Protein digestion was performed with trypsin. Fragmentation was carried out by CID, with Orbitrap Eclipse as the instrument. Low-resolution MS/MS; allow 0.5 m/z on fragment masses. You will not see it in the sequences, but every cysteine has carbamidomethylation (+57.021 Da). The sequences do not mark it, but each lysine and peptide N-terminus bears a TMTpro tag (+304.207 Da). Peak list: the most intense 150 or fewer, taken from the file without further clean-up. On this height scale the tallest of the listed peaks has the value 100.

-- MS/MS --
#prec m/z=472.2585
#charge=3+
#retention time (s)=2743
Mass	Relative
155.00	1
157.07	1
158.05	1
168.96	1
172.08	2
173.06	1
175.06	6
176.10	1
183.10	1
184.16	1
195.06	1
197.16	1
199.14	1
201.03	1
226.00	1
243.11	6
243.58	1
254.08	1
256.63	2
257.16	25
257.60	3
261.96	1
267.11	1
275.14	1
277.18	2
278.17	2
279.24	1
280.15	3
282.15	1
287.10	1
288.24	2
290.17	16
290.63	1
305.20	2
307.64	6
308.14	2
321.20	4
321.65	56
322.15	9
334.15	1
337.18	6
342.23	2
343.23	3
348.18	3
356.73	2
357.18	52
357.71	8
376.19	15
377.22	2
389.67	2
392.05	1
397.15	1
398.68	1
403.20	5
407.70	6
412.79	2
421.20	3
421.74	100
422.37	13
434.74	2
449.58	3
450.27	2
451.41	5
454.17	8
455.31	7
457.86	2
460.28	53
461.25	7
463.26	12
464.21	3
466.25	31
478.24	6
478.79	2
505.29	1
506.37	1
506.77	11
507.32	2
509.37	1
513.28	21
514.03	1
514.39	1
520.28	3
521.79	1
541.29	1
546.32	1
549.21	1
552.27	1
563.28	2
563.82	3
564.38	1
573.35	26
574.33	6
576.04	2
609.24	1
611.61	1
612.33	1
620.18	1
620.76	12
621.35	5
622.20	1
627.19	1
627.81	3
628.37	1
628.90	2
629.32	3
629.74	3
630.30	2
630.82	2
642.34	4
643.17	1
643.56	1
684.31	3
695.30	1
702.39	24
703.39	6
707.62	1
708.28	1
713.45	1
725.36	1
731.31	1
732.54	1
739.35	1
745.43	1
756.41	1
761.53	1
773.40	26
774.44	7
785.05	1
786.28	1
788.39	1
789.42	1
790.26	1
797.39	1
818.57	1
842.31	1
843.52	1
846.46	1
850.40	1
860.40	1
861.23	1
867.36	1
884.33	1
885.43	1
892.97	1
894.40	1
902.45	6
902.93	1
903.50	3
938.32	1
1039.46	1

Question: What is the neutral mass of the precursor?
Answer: Subtract 1.00728 from the m/z and multiply the result by 3: 1413.754 Da.

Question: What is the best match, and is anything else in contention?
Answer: AHEAELGLDR (confidence 99%)

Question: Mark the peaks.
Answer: 175.06 y1 | 290.17 y2 | 403.20 y3 | 460.28 y4 | 573.35 y5 | 702.39 y6 | 773.40 y7 | 902.45 y8 | 520.28 y9^2 | 376.19 b1 | 513.28 b2 | 257.16 b2^2 | 642.34 b3 | 321.65 b3^2 | 357.18 b4^2 | 421.74 b5^2 | 478.24 b6^2 | 506.77 b7^2 | 563.28 b8^2 | 620.76 b9^2 | 466.25 precursor-H2O^3 | 377.22 b1 M+1 | 461.25 y4 M+1 | 574.33 y5 M+1 | 643.17 b3 M+1 | 703.39 y6 M+1 | 774.44 y7 M+1

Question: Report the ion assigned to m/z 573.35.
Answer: The identity of the m/z 573.35 peak is y5: the last 5 residues (LGLDR), charge 1+.

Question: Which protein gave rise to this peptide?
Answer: GCN5-related N-acetyltransferase (KY5_6529c, A0A291QJ46), residues 157 to 166.

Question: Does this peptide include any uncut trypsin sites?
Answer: Zero missed sites.

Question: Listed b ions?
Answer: b1, b2, b3, b4, b5, b6, b7, b8 and b9.